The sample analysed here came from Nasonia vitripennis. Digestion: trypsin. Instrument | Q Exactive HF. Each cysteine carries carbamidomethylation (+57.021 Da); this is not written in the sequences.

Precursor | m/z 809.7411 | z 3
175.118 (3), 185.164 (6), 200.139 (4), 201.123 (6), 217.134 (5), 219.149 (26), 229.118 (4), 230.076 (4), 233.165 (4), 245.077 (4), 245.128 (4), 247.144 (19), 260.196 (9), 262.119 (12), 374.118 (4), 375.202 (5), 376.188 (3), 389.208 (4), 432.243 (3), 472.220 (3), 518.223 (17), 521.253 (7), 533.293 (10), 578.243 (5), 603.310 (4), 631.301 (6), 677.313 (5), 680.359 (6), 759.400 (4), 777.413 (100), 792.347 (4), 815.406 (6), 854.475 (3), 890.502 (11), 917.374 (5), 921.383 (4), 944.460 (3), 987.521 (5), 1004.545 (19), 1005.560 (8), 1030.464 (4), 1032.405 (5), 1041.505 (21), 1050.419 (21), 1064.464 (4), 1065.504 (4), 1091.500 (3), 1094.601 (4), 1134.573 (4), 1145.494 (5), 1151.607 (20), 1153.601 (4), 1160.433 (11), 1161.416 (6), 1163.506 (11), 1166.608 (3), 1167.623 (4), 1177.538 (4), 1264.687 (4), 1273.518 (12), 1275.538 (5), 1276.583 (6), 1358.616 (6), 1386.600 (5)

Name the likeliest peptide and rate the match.
FVESDVDEELLFNIPFTGDIK, 99%

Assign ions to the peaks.
y2 at 260.196, y4 at 432.243, y5 at 533.293, y6 at 680.359, y7 at 777.413, y7^2 at 389.208, y8 at 890.502, y9 at 1004.545, y10 at 1151.607, y11 at 1264.687, b2 at 247.144, b3 at 376.188, b5 at 578.243, b6 at 677.313, b7 at 792.347, b8 at 921.383, b9 at 1050.419, b10 at 1163.506, b11 at 1276.583, y7-H2O at 759.400, y9-NH3 at 987.521, y10-NH3 at 1134.573, b9-H2O at 1032.405, b10-H2O at 1145.494, a2 at 219.149, int(VE-CO) at 201.123, int(PF-CO) at 217.134, int(VE) at 229.118, int(DE) at 245.077, int(PF) at 245.128, int(FN) at 262.119, int(DEE) at 374.118, int(LFN) at 375.202, int(PFTGD) at 518.223

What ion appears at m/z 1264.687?
For m/z 1264.687, the assignment is y11: the last 11 residues (LFNIPFTGDIK), charge 1+.